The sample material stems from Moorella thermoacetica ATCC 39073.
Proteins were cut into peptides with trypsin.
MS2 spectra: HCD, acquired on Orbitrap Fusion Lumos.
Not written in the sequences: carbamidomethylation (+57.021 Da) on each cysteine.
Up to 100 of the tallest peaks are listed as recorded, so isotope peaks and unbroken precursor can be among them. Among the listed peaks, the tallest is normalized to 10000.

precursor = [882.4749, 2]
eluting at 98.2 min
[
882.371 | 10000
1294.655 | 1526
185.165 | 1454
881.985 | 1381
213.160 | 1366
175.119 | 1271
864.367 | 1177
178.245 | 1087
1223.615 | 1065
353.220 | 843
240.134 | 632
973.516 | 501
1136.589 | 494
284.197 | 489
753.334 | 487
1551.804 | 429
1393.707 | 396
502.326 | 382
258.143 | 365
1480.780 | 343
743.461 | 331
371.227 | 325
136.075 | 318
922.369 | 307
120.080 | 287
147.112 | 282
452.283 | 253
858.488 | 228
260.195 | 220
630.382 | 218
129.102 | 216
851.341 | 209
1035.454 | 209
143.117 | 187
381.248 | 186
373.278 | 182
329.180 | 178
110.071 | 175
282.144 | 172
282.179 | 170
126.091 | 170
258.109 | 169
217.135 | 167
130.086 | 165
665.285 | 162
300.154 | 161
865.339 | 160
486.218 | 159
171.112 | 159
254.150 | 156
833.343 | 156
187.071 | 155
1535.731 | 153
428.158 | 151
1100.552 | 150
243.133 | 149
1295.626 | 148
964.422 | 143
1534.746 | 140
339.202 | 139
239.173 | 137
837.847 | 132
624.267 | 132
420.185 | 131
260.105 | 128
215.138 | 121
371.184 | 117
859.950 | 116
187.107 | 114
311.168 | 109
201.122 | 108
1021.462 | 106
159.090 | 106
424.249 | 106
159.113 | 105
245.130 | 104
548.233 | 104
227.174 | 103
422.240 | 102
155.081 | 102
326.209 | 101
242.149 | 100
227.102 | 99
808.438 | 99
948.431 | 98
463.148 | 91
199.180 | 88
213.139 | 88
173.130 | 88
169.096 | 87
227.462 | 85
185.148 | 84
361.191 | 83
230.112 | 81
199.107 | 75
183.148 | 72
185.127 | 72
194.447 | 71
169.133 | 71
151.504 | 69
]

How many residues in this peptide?
Residue count: 16.

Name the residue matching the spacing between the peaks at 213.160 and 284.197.
For a gap of 71.037, the match is alanine (A), with residue mass 71.037.

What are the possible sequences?
LVASVASYDDLQELIK - 99%

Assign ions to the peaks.
129.10 [y1-H2O], 130.09 [y1-NH3], 136.08 [immonium Y], 143.12 [internal VA-CO], 147.11 [y1], 159.11 [internal SV-CO], 169.10 [internal SV-H2O], 171.11 [internal VA], 185.17 [a2], 187.11 [internal SV], 199.18 [internal LI-CO], 213.16 [b2], 215.14 [internal EL-CO], 227.17 [internal LI], 230.11 [internal QE-CO], 240.13 [internal VAS-H2O], 242.15 [internal LQ], 243.13 [internal EL], 258.11 [internal QE], 258.14 [internal VAS], 260.20 [y2], 284.20 [b3], 329.18 [internal ASVA], 353.22 [b4-H2O], 371.23 [b4], 373.28 [y3], 452.28 [b5-H2O], 486.22 [internal DLQE], 502.33 [y4], 630.38 [y5], 743.46 [y6], 858.49 [y7], 973.52 [y8], 1136.59 [y9], 1223.62 [y10], 1294.66 [y11], 1393.71 [y12], 1480.78 [y13], 1534.75 [y14-NH3], 1551.80 [y14]

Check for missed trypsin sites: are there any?
None present.

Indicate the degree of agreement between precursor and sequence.
Computed m/z 882.4749, giving 0.0 ppm error.

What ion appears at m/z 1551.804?
mz=1551.804; ion=y14; description=the last 14 residues (ASVASYDDLQELIK), charge 1+

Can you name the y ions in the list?
y1, y2, y3, y4, y5, y6, y7, y8, y9, y10, y11, y12, y13 and y14.